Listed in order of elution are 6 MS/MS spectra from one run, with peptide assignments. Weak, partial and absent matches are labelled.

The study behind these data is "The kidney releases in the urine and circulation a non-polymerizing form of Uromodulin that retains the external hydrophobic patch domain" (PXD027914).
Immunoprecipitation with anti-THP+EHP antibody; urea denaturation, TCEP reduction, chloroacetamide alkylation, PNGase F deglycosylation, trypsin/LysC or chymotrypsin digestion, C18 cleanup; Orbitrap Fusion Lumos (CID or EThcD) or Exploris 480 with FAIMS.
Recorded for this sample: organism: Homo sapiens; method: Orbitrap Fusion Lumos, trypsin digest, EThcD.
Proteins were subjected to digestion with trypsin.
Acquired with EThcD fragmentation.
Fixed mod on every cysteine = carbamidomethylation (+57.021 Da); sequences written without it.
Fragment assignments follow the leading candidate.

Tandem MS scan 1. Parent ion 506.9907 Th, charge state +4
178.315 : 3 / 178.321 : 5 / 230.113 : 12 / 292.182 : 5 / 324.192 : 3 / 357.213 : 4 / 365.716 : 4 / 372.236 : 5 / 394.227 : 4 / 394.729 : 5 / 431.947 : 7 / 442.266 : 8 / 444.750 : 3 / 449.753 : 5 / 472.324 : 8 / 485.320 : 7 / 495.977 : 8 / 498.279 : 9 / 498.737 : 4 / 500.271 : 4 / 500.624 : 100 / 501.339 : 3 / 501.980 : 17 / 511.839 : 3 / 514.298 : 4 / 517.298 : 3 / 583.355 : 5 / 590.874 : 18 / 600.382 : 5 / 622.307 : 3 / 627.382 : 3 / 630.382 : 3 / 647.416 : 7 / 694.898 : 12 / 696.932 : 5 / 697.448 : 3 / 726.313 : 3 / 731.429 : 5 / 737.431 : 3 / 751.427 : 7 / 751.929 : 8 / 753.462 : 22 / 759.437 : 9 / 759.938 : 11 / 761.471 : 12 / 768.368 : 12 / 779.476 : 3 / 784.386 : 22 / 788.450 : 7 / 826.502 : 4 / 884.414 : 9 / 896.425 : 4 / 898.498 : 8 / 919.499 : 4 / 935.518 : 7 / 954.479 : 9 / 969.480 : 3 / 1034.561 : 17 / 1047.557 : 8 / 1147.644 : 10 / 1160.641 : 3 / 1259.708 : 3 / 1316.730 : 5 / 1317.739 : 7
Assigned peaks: 726.313 is c6
Top hit: MADYLDDESRVHFEGLK (60%)
Measured neutral mass: 2023.934 Da
Probably mixed in: KGGVLQFGTELVAAK (3+), giving 501.339 is y5, 583.355 is b6, 630.382 is y6, 731.429 is y7, 788.450 is y8, 935.518 is y9

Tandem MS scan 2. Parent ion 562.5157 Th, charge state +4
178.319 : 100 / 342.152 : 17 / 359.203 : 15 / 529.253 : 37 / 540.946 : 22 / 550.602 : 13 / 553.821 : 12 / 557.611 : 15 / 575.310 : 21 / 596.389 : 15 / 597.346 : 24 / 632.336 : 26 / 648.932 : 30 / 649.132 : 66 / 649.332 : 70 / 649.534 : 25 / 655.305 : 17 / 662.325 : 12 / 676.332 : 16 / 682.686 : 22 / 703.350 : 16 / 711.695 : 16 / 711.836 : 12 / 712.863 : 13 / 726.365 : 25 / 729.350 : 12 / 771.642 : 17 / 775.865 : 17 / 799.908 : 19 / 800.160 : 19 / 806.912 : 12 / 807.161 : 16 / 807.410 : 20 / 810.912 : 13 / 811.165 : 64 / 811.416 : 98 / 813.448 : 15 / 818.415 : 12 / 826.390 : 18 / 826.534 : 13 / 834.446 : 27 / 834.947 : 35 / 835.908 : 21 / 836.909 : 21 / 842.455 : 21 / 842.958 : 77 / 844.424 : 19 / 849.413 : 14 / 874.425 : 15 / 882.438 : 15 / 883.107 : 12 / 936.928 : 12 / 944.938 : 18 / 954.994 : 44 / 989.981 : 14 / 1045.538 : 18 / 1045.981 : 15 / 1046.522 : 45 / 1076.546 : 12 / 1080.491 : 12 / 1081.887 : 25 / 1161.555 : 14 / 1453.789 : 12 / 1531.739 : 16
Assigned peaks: 944.938 is y16++, 936.928 is z16++, 676.332 is c6, 1080.491 is c9
Top hit: MAVGHYQFEAIHPFTDGNGR (60%)
Measured neutral mass: 2246.034 Da

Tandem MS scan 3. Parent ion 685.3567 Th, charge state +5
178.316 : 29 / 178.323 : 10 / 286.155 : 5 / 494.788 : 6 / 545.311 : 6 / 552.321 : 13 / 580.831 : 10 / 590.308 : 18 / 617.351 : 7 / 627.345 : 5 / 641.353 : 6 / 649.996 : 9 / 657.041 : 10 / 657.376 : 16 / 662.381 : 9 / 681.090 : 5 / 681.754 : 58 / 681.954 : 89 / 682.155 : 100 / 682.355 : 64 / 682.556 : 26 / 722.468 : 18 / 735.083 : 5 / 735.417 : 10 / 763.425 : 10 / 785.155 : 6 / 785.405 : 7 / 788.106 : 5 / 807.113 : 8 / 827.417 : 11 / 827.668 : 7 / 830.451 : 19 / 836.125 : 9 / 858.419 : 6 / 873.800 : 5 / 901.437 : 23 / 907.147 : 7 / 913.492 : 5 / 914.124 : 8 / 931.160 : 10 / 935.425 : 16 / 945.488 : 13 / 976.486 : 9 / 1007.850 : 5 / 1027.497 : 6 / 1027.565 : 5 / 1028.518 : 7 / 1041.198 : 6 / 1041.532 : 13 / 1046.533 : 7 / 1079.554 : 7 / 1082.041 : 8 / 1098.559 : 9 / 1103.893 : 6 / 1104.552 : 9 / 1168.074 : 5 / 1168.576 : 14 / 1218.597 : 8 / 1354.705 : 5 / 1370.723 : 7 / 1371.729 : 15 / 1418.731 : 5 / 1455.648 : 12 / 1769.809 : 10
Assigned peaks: 617.351 is y12++, 662.381 is y19+++, 735.083 is y21+++, 1046.533 is y30+++, 722.468 is z7, 494.788 is z9++, 545.311 is z10++, 580.831 is z11++, 552.321 is z16+++, 657.041 is z19+++, 763.425 is z22+++, 830.451 is z25+++, 907.147 is z27+++, 945.488 is z28+++, 1041.198 is z30+++, 286.155 is b2, 590.308 is c4, 935.425 is c7, 1455.648 is c13, 1769.809 is c16, 1168.074 is c22++, 1218.597 is c23++, 858.419 is c24+++, 901.437 is c25+++, 976.486 is c27+++, 1079.554 is c30+++, 1098.559 is c31+++, 681.754 is precursor-H2O^5, 681.954 is precursor-NH3^5, 657.376 is z19+++ isotope, 682.155 is precursor-NH3^5 isotope, 682.355 is precursor-NH3^5 2nd isotope, 682.556 is precursor-NH3^5 3rd isotope, 735.417 is y21+++ isotope, 1041.532 is z30+++ isotope, 1168.576 is c22++ isotope
Top hit: VWTWDTESGGTFASINRPIAGATHEKPLPVGK (99%)
Share of listed intensity explained: 75% | Measured neutral mass: 3421.747 Da | Order not shown by the fragments: V1-W2, T3-W4, T6-E7, S8-G10, F12-A13, S14-N16, R17-A20, K26-P27, L28-V30

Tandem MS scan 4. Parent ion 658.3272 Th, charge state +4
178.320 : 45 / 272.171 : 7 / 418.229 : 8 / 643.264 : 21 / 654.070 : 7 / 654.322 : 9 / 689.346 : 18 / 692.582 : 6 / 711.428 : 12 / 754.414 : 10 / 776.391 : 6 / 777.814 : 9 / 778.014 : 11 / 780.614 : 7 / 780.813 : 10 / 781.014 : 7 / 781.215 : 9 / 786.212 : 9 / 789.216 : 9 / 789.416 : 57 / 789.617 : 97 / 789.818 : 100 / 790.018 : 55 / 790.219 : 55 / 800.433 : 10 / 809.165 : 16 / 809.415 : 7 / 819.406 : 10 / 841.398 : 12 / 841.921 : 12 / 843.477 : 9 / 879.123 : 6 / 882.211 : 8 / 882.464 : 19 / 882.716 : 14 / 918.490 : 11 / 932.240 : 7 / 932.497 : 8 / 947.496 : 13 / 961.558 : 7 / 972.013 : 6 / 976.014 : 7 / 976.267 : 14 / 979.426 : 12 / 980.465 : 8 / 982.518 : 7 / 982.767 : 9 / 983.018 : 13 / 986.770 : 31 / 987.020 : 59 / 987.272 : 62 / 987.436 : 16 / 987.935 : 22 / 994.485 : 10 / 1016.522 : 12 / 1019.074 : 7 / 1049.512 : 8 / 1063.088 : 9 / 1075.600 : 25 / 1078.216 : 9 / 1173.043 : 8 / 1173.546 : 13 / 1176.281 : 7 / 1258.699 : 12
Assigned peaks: 776.391 is z6, 994.485 is z8, 1173.043 is z21++, 689.346 is b12++, 819.406 is c15++, 1049.512 is c19++, 654.070 is precursor-NH3++++, 654.322 is precursor-NH3++++ isotope, 1173.546 is z21++ isotope
Top hit: RLDVTSKDEFGEVGSAFNQFVER (60%)
Measured neutral mass: 2629.280 Da

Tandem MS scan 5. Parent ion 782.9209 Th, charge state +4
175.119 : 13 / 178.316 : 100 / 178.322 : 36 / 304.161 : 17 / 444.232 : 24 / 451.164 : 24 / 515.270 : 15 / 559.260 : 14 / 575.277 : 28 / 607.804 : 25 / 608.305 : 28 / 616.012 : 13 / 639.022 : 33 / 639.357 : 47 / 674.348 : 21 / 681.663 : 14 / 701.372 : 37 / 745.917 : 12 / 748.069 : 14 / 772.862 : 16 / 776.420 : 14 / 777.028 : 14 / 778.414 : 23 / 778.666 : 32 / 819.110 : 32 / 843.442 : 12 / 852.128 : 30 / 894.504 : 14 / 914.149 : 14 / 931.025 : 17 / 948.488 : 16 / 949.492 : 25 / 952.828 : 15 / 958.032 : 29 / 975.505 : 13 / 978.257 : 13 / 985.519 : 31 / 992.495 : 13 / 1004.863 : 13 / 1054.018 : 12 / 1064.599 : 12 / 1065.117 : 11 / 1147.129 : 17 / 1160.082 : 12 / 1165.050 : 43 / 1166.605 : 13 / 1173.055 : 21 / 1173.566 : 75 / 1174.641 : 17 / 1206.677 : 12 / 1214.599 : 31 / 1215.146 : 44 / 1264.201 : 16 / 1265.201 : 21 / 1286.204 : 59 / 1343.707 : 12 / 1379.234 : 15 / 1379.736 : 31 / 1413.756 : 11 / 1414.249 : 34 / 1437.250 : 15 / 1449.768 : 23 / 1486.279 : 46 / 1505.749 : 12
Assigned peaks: 175.119 is y1, 575.277 is y5, 674.348 is y6, 1214.599 is y11, 607.804 is y11++, 444.232 is z4, 559.260 is z5, 1215.146 is z24++, 1413.756 is z27++, 958.032 is b20++, 639.022 is b20+++, 776.420 is b24+++, 819.110 is b25+++, 852.128 is b26+++, 914.149 is b28+++, 985.519 is b30+++, 304.161 is c4, 701.372 is c7, 1206.677 is c12, 745.917 is c15++, 931.025 is c19++, 1064.599 is c22++, 1286.204 is c26++, 1343.707 is c27++, 1379.234 is c28++, 1486.279 is c30++, 778.414 is precursor-H2O++++, 778.666 is precursor-NH3++++, 608.305 is y11++ isotope, 639.357 is b20+++ isotope, 1379.736 is c28++ isotope, 1414.249 is z27++ isotope
Top hit: TGGAFLHHGVLVLGNLTVGAPVDTQVDADVR (90%)
Share of listed intensity explained: 55% | Measured neutral mass: 3127.654 Da | Order not shown by the fragments: T1-A4, F5-H7, H8-V12, L13-N15, L16-G19, P21-V22, D23-T24, D29-V30

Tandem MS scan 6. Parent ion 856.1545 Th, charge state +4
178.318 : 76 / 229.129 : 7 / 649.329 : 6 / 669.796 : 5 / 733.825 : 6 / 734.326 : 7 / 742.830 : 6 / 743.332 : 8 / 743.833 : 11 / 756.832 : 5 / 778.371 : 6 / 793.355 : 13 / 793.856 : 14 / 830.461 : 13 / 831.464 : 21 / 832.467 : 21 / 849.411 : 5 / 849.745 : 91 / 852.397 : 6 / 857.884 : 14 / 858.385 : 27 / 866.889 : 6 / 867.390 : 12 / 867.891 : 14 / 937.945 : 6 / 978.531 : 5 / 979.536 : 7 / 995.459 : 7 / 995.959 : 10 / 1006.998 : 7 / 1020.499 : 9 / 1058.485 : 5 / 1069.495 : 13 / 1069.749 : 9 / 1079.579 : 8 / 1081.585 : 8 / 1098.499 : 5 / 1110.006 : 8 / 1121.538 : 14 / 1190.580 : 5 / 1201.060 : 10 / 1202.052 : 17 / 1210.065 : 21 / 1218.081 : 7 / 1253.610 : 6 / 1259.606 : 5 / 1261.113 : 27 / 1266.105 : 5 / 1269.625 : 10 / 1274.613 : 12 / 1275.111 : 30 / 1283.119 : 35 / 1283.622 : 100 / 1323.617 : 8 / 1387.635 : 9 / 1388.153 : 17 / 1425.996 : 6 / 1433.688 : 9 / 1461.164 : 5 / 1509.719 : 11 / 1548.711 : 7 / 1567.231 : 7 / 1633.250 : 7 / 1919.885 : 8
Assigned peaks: 1210.065 is y21++, 937.945 is z16++, 995.459 is z17++, 1202.052 is z21++, 1387.635 is z24++, 1461.164 is z25++, 649.329 is c6, 778.371 is c7, 1020.499 is c9, 1433.688 is c13, 1548.711 is c14, 1006.998 is c18++, 1259.606 is c23++, 1509.719 is c27++, 1567.231 is c28++, 1201.060 is y21-H2O++, 743.332 is b7-H2O, 995.959 is z17++ isotope
Top hit: LAENGFELEQGDIDLLHTATGEFEKDQDMR (90%)
Share of listed intensity explained: 18% | Measured neutral mass: 3420.589 Da | Order not shown by the fragments: L1-G5, L8-E9, Q10-I13, L15-T18, A19-F23, E24-Q27, M29-R30